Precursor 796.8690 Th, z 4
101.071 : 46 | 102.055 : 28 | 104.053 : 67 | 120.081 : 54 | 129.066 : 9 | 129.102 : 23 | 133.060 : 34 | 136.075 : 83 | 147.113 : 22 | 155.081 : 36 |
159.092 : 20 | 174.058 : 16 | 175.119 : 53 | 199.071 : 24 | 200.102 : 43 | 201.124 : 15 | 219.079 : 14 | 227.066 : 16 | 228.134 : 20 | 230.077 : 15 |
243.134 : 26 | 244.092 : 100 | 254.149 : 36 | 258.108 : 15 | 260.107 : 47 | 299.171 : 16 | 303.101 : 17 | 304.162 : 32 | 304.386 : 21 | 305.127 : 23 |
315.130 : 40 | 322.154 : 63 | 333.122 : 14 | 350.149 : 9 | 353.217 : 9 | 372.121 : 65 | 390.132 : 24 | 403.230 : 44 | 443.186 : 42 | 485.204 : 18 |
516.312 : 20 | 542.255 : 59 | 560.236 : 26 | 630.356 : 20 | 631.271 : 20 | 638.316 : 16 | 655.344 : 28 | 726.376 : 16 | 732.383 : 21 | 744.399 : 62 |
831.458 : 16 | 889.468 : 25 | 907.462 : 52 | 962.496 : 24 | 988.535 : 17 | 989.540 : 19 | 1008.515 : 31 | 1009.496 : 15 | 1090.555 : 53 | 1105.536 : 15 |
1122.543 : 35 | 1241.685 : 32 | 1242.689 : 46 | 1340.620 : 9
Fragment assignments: no assignments
Proposed peptides: no peptide assigned

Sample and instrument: The sample was sourced from Prorocentrum donghaiense. Sample details: material: cells (field phytoplankton); setting: coastal sea, dinoflagellate bloom area; extract: tryptic peptides, high-pH reversed-phase fraction. The digesting enzyme was trypsin. MS instrument: Q Exactive HF | fragmentation: HCD.